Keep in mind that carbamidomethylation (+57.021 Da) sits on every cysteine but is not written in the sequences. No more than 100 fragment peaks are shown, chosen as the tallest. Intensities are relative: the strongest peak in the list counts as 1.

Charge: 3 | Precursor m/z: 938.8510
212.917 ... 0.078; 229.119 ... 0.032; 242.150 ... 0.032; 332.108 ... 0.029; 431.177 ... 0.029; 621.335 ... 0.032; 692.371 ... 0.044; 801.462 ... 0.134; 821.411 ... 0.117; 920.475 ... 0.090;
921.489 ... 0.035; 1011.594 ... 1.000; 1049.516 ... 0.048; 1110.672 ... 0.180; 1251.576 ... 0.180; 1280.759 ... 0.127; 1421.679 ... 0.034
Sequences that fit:
- AVAEHLAEVESDVALGIVPLGTGNLLAR (0.90)
PTMs: none
Monoisotopic mass: 2813.5287 Da
Mass error: +0.9 ppm
Matched intensity: 95%
Bonds covered: 12 of 27
Interpreted peaks: 229.12 (EV internal), 242.15 (b3), 332.11 (ESD internal), 431.18 (VESD internal), 621.34 (b6), 692.37 (b7), 801.46 (y8), 821.41 (b8), 920.48 (b9), 1011.59 (y10), 1049.52 (b10), 1110.67 (y11), 1251.58 (b12), 1280.76 (y13), 1421.68 (b14)

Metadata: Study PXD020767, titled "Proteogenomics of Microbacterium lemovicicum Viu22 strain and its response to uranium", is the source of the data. The sample is from Microbacterium sp. LEw-1055. Proteins separated by SDS-PAGE, bands sliced and digested with trypsin; peptides analysed by nanoLC-MS/MS on a Q Exactive HF with a 180-min gradient. Experimental condition: strain: Viu22. Protein cleavage by trypsin. Spectra were acquired on Q Exactive HF.